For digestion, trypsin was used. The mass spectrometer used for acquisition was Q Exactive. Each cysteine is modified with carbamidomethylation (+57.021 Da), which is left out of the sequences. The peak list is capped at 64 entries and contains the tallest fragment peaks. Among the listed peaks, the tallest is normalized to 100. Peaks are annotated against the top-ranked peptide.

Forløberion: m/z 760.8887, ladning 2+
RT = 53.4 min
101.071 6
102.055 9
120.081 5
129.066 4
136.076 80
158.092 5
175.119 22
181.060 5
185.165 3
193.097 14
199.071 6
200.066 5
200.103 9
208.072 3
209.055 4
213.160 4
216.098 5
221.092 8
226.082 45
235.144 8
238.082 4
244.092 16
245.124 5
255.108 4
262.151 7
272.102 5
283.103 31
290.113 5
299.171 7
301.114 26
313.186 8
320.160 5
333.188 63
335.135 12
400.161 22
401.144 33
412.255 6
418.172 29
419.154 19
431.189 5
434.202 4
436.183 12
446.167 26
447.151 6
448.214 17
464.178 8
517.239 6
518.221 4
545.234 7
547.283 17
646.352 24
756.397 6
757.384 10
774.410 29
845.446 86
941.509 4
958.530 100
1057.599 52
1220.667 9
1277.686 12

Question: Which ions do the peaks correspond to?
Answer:
y9: 958.530
y8: 845.446
immonium Y: 136.076
y3: 333.188
y10: 1057.599
b2-H2O: 226.082
b3-H2O: 283.103
y7: 774.410
b3: 301.114
b4-H2O: 446.167
y6: 646.352
y1: 175.119
y5: 547.283
y4: 448.214
b2: 244.092
internal-GY-CO: 193.097
a4: 436.183
internal-NGY: 335.135
y12: 1277.686
y7-NH3: 757.384
a1: 102.055
y11: 1220.667
internal-AQ: 200.103
internal-GY: 221.092
internal-LAQ: 313.186
b4: 464.178
y2: 262.151
internal-AQV: 299.171
b5-H2O: 545.234
internal-VLAQ: 412.255
b4-NH3: 447.151
immonium Q: 101.071
y7-H2O: 756.397
y2-NH3: 245.124
y4-NH3: 431.189
internal-GYV: 320.160
y1-NH3: 158.092
a2: 216.098
internal-VL: 213.160
internal-NGYV: 434.202
y9-NH3: 941.509
internal-VL-CO: 185.165

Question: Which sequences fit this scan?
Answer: {"ENGYVLAQVVDASR": 0.99}

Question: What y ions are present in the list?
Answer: y1, y2, y3, y4, y5, y6, y7, y8, y9, y10, y11 and y12.

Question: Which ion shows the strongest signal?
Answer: The signal at m/z 958.530 corresponds to y9, namely the last 9 residues (LAQVVDASR), charge 1+.

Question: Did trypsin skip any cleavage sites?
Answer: None.